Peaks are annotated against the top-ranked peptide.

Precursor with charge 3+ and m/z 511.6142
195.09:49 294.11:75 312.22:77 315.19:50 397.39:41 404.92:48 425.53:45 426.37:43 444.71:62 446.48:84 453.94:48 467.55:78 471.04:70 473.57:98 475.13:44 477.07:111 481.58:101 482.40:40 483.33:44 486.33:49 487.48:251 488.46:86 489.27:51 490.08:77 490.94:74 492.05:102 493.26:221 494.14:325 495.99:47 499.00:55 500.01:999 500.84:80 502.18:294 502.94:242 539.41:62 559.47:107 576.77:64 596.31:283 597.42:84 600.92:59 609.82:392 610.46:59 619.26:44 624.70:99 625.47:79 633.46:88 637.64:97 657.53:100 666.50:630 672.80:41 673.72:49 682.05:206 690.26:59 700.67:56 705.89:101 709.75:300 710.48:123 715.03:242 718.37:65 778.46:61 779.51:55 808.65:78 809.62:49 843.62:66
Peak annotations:
y7+: 843.62
y9++: 559.47
y10++: 609.82
y11++: 666.50
y12++: 709.75
b3+: 315.19
b6+: 690.26
b10++: 576.77
b11++: 633.46
y4-NH3+: 493.26
y11-H2O++: 657.53
Leading candidate: NSLTHHSFVEIIK(+8.01) (confidence 0.99)
PTMs: a heavy SILAC label on K13 | Theoretical neutral mass: 1531.8238 Da | Error: -2.0 ppm | Backbone bonds with an ion: 7 of 12 | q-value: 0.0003 | Protein match: DUF4393 domain-containing protein (NWMN_0274, A0A0H3KFS4) | Residues: 110-122 | Protein's organism: Staphylococcus aureus

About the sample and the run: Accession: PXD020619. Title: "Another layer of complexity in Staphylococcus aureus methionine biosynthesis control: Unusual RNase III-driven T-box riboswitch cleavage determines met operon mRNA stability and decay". This one is from Staphylococcus aureus subsp. aureus str. Newman. Proteins were subjected to digestion with trypsin. The fragments were produced by CID. Fragment m/z values are accurate only to about 0.5.